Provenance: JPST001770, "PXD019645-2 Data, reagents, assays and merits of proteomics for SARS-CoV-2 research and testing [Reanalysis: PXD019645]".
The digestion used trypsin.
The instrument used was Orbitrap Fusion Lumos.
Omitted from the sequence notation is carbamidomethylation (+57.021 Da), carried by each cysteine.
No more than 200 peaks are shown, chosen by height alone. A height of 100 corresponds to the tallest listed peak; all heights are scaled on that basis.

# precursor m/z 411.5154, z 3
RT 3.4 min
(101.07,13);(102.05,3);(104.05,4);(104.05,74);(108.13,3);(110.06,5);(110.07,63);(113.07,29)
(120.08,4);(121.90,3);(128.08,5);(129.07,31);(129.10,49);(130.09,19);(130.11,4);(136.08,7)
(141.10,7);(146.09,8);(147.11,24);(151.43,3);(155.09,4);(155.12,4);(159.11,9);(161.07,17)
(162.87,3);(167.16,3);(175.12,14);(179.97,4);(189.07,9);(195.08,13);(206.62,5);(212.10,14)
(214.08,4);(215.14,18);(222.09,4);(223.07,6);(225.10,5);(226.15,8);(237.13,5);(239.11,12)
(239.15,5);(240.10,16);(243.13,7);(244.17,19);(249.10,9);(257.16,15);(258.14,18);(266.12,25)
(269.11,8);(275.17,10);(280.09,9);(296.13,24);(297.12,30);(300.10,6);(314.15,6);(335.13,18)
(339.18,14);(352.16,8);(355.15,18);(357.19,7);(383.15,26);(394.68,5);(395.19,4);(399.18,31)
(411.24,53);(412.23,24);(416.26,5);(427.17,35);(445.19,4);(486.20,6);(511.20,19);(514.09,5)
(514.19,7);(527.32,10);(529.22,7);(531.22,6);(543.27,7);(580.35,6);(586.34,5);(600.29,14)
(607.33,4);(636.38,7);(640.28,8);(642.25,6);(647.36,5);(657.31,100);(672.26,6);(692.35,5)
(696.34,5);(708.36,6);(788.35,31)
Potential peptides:
1) QQGMMGGMHQK (confident, 99%)
Mods: none; Chemical formula: C48H81N17O15S3; Precursor error: -1.3 ppm; Intensity explained: 54%; Cleavages seen: 8 of 10
Fragment annotation:
101.07: a1+
104.05: M immonium
110.07: H immonium
129.10: y1-H2O+
130.09: y1-NH3+
130.11: y1-H2O+ 13C
147.11: y1+
161.07: GM-CO internal
189.07: GM internal
206.62: y3++
239.11: b2-H2O+
240.10: b2-NH3+
257.16: y2-H2O+
258.14: y2-NH3+
266.12: HQ internal
269.11: MH internal
275.17: y2+
296.13: b3-H2O+
297.12: b3-NH3+
314.15: b3+
383.15: GGMH internal
394.68: y7++
427.17: b4-H2O+
445.19: b4+
543.27: y4+
600.29: y5+
640.28: y6-NH3+
657.31: y6+
672.26: b7-H2O+
788.35: y7+